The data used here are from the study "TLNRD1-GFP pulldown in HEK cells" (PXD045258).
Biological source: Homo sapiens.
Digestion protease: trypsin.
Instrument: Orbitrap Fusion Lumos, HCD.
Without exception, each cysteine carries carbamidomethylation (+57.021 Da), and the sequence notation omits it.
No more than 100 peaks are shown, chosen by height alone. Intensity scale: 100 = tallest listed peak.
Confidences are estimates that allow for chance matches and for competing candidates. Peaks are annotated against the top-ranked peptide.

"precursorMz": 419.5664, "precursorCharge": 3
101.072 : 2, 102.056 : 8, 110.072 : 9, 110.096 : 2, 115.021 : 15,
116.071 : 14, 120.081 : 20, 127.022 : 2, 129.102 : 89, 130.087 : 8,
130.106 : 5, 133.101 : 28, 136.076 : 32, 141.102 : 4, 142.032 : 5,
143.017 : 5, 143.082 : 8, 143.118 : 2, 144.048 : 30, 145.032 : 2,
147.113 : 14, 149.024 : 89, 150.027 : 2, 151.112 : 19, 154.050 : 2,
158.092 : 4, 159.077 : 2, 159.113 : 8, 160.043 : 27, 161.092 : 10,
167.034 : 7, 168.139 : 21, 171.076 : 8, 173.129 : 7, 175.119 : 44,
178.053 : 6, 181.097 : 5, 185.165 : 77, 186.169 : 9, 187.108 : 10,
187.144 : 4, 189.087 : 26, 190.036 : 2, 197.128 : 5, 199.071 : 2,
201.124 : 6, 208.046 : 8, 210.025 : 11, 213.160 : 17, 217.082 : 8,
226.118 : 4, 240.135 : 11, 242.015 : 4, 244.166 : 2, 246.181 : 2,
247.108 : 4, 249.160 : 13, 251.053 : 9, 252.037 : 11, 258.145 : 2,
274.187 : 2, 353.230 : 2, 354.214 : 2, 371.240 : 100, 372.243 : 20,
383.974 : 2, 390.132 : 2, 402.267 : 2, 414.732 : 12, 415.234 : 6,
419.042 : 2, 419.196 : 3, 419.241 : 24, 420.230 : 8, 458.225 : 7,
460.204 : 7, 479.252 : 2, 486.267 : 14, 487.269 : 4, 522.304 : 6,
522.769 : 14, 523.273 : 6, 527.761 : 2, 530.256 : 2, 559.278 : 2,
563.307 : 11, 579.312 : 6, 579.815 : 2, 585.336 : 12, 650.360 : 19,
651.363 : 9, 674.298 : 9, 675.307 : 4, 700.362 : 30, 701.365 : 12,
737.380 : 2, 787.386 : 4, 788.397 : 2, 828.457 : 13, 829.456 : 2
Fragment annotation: y3 371.240, a2 185.165, y1 175.119, y6 700.362, y3 iso1 372.243, b2 213.160, y4 486.267, y9++ 522.769, y7 828.457, y7++ 414.732, y6 iso1 701.365, y5 585.336, a2 iso1 186.169, imm. E 102.056, int. KDVD 458.225, int. SEKD 460.204, y7++ iso1 415.234, y10++ 579.312, y9++ iso1 523.273, y1-NH3 158.092, y4 iso1 487.269, y10++ iso1 579.815, y7 iso1 829.456, y3-NH3 354.214, y2 274.187, y3-H2O 353.230, y8++ 479.252
Peptide matches:
1) VLSEKDVDPVR - 0.99
PTMs: none; Formula: C54H93N15O19; Calculated mass: 1255.6772 Da; Matched intensity: 36%; Backbone bonds with an ion: 10 of 10; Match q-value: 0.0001; Source protein: DNA-directed RNA polymerase II subunit RPB1 (POLR2A, P24928); Species: Homo sapiens; Residues the ladder does not order: none